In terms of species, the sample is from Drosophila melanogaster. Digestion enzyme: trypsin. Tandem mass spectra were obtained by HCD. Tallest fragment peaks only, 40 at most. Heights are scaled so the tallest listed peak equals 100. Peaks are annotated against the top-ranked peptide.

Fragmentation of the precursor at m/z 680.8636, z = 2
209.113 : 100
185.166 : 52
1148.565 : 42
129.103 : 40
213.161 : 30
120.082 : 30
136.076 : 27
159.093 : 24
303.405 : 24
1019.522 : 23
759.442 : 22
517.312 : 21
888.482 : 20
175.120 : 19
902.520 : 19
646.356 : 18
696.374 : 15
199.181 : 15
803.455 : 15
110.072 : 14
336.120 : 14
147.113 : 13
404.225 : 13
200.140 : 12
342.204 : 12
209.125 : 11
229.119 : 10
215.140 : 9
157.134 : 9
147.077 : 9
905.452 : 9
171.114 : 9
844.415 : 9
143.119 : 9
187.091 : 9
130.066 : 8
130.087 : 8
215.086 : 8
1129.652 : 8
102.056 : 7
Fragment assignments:
mz,ion
102.056,E immonium
175.120,y1
185.166,a2
213.161,b2
342.204,b3
404.225,y4
517.312,y5
646.356,y6
759.442,y7
844.415,b7
888.482,y8
1019.522,y9
1148.565,y10
Potential peptides: {"IVEMELELGTAR": "99%"}
Elemental formula: C58H101N15O20S
Stretches of unproven order: I1-V2, G9-A11